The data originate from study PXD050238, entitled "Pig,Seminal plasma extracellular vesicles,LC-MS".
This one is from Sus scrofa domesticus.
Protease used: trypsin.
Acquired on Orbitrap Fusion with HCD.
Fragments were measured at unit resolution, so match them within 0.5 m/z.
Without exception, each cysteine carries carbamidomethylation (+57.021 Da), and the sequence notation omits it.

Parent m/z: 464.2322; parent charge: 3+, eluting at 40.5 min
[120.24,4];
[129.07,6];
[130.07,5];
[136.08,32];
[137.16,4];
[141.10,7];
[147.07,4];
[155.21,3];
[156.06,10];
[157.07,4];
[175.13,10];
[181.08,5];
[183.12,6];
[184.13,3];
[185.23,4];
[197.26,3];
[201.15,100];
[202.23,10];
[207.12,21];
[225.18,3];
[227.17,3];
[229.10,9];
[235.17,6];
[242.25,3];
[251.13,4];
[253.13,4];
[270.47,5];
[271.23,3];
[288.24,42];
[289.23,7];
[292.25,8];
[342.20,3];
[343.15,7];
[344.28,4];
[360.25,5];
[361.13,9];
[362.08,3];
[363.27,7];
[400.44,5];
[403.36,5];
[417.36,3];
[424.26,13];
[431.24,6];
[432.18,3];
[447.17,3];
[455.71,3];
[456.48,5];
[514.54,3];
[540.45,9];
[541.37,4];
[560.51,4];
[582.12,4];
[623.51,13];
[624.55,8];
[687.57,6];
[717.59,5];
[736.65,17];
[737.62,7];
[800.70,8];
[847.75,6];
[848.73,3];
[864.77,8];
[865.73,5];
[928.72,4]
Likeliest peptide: DIAYQLM[+15.9949]HN[+0.9840]IR (very strong)
Modified residues: oxidation on M7 and deamidation on N9
Chemical formula: C60H95N17O19S
Mass error: +2.6 ppm
Explained intensity: 40%
Bond coverage: 5 of 10
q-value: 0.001
Measured neutral mass: 1389.675 Da
Order not fixed by the main ion series: D1-I2, A3-M7
Peak assignments: 136.08 immonium Y, 175.13 y1, 201.15 a2, 229.10 b2, 288.24 y2, 403.36 y3, 540.45 y4, 541.37 y4 iso1, 582.12 y9²⁺